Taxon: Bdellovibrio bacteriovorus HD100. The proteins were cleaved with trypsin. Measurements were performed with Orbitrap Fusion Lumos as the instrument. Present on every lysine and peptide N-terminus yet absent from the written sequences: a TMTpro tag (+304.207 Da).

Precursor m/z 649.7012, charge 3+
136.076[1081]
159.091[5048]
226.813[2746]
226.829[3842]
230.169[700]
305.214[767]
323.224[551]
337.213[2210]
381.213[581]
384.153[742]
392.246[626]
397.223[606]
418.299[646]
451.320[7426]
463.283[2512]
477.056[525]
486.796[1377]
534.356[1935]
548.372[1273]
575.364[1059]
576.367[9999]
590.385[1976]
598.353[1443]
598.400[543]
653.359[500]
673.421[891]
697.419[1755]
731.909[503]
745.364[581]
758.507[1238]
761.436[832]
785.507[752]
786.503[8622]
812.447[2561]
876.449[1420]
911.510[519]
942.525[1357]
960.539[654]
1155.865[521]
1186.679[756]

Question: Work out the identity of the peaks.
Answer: y1 451.320, y2 598.353, y3²⁺ 381.213, y4 876.449, b1 392.246, b2 463.283, b3 576.367, b4 673.421, b5 786.503, b8 1186.679, y2-CH4SO 534.356, y3-CH4SO 697.419, y4-CH4SO 812.447, y5-CH4SO 911.510, a3 548.372, a5 758.507, internal PIW 397.223, immonium Y 136.076, immonium W 159.091, tag ion 305.214

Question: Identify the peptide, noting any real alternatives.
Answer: SALPIWVDYM[Oxidation]K (99%)

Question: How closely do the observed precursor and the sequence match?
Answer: The m/z should be 649.7017 in theory, so the error is -0.8 ppm.

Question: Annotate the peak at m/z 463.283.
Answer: At m/z 463.283 the ion is b2, which denotes the first 2 residues (SA), charge 1+.

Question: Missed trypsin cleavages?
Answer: No.